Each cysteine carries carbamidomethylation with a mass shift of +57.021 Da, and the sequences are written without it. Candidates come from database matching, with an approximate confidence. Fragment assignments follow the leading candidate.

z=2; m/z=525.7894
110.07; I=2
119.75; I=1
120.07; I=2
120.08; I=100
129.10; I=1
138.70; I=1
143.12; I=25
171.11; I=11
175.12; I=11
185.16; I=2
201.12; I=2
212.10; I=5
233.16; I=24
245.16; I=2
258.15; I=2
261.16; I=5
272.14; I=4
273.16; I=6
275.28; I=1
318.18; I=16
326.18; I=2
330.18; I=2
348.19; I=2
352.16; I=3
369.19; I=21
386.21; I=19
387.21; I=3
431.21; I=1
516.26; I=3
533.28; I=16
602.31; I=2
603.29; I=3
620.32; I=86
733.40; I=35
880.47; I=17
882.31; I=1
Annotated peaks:
ion	m/z
immonium F	120.08
a(2)	143.12
b(2)	171.11
y(1)	175.12
int. IS	201.12
int. PN	212.10
int. LF-CO	233.16
int. LF	261.16
y(2)-NH3	272.14
b(3)	318.18
int. FIS-H2O	330.18
int. FIS	348.19
y(3)-NH3	369.19
y(3)	386.21
y(4)-NH3	516.26
y(4)	533.28
y(5)-NH3	603.29
y(5)	620.32
y(6)	733.40
y(7)	880.47
Candidate peptides: {"GLFISFPNR": "99%"}
Monoisotopic mass: 1049.5658 Da | Mass error: -1.5 ppm | Intensity explained: 93% | Bonds covered: 6 of 8 | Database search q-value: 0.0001 | Protein: NAD-dependent malic enzyme (maeA, A0AAW4AIY9) | Precursor neutral mass: 1049.564 Da | Order taken from the database: G1-L2, P7-N8

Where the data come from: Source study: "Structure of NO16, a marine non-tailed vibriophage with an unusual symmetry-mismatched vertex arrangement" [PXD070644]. Organisms in this study: Vibrio anguillarum and Elsinorevirus NO16. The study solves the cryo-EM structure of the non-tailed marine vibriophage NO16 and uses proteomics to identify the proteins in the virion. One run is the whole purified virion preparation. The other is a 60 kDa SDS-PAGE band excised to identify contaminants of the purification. Recorded for this sample: material: SDS-PAGE gel band (60 kDa) of purified phage preparation; extract: in-gel trypsin digestion. Digestion protease: trypsin. Precursors were fragmented using HCD; instrument: Orbitrap Exploris 240.